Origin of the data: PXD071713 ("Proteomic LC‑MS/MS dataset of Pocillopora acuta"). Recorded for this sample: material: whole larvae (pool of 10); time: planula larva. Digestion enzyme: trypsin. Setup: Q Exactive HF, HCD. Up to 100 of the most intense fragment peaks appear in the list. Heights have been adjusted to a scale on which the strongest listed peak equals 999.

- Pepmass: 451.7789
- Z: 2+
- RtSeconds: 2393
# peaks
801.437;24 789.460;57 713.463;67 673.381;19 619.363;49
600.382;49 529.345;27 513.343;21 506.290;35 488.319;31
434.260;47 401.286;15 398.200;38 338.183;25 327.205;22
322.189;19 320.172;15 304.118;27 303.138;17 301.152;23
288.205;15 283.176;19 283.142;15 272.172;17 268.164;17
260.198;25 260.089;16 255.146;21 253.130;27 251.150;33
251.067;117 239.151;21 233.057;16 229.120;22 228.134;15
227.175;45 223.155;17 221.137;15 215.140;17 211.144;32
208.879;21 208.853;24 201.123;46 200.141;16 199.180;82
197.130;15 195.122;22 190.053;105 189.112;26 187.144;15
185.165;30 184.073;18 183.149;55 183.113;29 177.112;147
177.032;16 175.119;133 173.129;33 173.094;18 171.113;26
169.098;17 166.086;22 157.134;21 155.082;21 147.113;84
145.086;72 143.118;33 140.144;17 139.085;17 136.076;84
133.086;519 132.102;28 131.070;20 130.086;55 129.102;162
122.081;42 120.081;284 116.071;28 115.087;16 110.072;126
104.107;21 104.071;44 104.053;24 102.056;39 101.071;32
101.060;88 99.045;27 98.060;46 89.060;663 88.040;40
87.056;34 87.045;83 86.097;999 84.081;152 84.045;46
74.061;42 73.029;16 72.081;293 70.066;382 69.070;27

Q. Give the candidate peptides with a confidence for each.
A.
  IGIMSLIR (very high, 99%)

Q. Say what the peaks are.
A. 86.097 [L/I immonium], 104.053 [M immonium], 143.118 [a2+], 171.113 [b2+], 175.119 [y1+], 288.205 [y2+], 401.286 [y3+], 488.319 [y4+], 619.363 [y5+], 789.460 [y7+]

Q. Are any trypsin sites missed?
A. None were missed.

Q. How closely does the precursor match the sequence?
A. Calculated m/z 451.7782 implies an error of +1.5 ppm.

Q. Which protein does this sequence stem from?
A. DNA helicase (pdam_00004176, A0A3M6TWK6, Pocillopora damicornis), residues 1421 to 1428; number of other genes with the same peptide: 1.